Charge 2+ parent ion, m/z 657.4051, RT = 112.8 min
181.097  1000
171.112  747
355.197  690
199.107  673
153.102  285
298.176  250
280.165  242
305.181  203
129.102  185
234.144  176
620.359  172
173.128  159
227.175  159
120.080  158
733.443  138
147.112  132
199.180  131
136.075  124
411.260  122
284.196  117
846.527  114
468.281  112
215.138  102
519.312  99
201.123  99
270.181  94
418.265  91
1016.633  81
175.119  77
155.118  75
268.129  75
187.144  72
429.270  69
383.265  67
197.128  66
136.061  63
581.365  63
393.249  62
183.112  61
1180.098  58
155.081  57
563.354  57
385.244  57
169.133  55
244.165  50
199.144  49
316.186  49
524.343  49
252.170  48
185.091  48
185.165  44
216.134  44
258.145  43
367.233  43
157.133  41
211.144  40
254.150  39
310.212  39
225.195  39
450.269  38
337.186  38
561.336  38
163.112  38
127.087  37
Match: [+26.0157]-ATVGILITTIASK - 0.85
PTMs: an acetaldehyde adduct on the N-terminus; Precursor mass error: -0.7 ppm; Matched intensity: 78%; Bond coverage: 11 of 12; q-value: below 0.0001; Protein: Transportin-1 (TNPO1, Q92973); Protein positions: 116-128; Organism: Homo sapiens; Observed mass: 1312.796 Da; Order not fixed by the main ion series: A1-T2
Ions assigned:
181.097  1000 (b2-H2O+)
171.112  747 (a2+)
355.197  690 (b4+)
199.107  673 (b2+)
153.102  285 (n/a)
298.176  250 (b3+)
280.165  242 (b3-H2O+)
305.181  203 (y3+)
129.102  185 (y1-H2O+)
234.144  176 (y2+)
620.359  172 (y6+)
173.128  159 (int(TV-CO))
227.175  159 (int(IL))
120.080  158 (n/a)
733.443  138 (y7+)
147.112  132 (y1+)
199.180  131 (int(IL-CO))
136.075  124 (n/a)
411.260  122 (n/a)
284.196  117 (int(GIL))
846.527  114 (y8+)
468.281  112 (b5+)
215.138  102 (int(IT))
519.312  99 (y5+)
201.123  99 (int(TV))
270.181  94 (a3+)
418.265  91 (y4+)
1016.633  81 (y10+)
175.119  77 (n/a)
155.118  75 (n/a)
268.129  75 (n/a)
187.144  72 (int(IT-CO))
429.270  69 (int(LITT))
383.265  67 (int(VGIL))
197.128  66 (int(IT-H2O))
136.061  63 (n/a)
581.365  63 (b6+)
393.249  62 (n/a)
183.112  61 (int(TV-H2O))
1180.098  58 (n/a)
155.081  57 (n/a)
563.354  57 (b6-H2O+)
385.244  57 (n/a)
169.133  55 (n/a)
244.165  50 (n/a)
199.144  49 (n/a)
316.186  49 (int(ITT))
524.343  49 (n/a)
252.170  48 (n/a)
185.091  48 (n/a)
185.165  44 (n/a)
216.134  44 (y2-H2O+)
258.145  43 (int(TVG))
367.233  43 (n/a)
157.133  41 (n/a)
211.144  40 (n/a)
254.150  39 (n/a)
310.212  39 (n/a)
225.195  39 (n/a)
450.269  38 (b5-H2O+)
337.186  38 (b4-H2O+)
561.336  38 (n/a)
163.112  38 (n/a)
127.087  37 (n/a)

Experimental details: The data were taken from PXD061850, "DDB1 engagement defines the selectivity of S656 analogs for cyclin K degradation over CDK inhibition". The biological material was derived from Homo sapiens. Digestion: trypsin. Fragmentation was carried out by HCD, with Q Exactive HF as the instrument.